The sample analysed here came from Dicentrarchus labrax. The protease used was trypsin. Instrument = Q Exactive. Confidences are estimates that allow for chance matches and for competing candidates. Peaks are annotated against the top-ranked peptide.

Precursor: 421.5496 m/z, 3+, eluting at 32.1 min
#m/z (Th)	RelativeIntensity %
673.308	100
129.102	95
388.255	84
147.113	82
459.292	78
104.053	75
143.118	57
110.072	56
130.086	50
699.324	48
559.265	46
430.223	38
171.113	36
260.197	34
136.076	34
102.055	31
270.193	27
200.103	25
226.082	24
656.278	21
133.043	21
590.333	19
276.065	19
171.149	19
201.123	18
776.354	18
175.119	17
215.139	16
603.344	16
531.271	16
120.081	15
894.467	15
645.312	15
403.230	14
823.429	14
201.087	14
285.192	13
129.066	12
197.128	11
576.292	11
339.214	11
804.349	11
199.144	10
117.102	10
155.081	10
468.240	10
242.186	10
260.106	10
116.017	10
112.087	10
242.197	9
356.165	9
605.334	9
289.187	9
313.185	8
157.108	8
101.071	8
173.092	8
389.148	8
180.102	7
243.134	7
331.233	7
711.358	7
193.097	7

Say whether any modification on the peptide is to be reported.
Yes, this peptide carries carbamidomethylation on C3.

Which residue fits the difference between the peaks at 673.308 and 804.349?
Observed difference: 131.041. Matching residue: methionine (M). Residue mass: 131.040.

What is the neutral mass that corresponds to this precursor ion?
Neutral mass: 1261.627 Da; formula: (m/z − 1.00728) × 3.

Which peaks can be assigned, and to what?
b5 = 673.308; y1-H2O = 129.102; y4 = 388.255; y1 = 147.113; y5 = 459.292; imm. M = 104.053; y1-NH3 = 130.086; b4 = 559.265; b3 = 430.223; y2 = 260.197; imm. E = 102.055; b2 = 270.193; int AGA = 200.103; b5-NH3 = 656.278; imm. C(cam) = 133.043; y6 = 590.333; a6 = 776.354; a4 = 531.271; a5 = 645.312; int AG = 129.066; b6 = 804.349; y2-H2O = 242.186; int MAG = 260.106; imm. R-NH3 = 112.087; a2 = 242.197; int AGAL = 313.185; int AG-CO = 101.071; y3 = 331.233

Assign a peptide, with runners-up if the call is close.
RLC[Carbamidomethyl]ENMAGALK
Certainty: 0.99

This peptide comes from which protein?
Catalase (cat, A0A8C4IF59), residues 458 to 468; the same sequence is also encoded elsewhere (other genes: 1).

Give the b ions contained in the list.
b2, b3, b4, b5 and b6.

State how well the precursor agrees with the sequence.
The calculated value is m/z 421.5496, and the resulting error is -0.1 ppm.

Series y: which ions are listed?
y1, y2, y3, y4, y5 and y6.